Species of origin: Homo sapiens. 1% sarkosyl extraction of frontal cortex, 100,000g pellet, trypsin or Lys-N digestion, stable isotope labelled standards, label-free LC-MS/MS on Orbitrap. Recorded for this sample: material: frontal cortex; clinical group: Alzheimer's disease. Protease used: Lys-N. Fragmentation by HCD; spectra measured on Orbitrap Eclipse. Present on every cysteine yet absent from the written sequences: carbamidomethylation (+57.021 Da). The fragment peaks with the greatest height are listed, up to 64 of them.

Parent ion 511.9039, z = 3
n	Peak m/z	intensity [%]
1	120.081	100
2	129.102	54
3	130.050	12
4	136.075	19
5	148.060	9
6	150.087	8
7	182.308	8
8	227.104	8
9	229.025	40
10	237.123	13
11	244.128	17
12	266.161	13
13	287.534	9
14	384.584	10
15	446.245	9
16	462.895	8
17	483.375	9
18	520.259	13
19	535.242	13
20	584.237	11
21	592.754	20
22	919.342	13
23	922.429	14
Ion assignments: 237.123 is y2 +FA | 266.161 is b2 +KH | 922.429 is b9 | 535.242 is b10++ +M[Oxidation] | 592.754 is b11++ +D | 584.237 is b11-NH3++ | 227.104 is int PE | 120.081 is imm(F)
Call: KHPESNTAGM[Oxidation]DIFA (prob. 0.90)
Molecular formula: C65H100N18O23S
Precursor error: -2.0 ppm
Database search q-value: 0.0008
Observed mass: 1532.690 Da
Order not shown by the fragments: K1-H2, P3-G9, F13-A14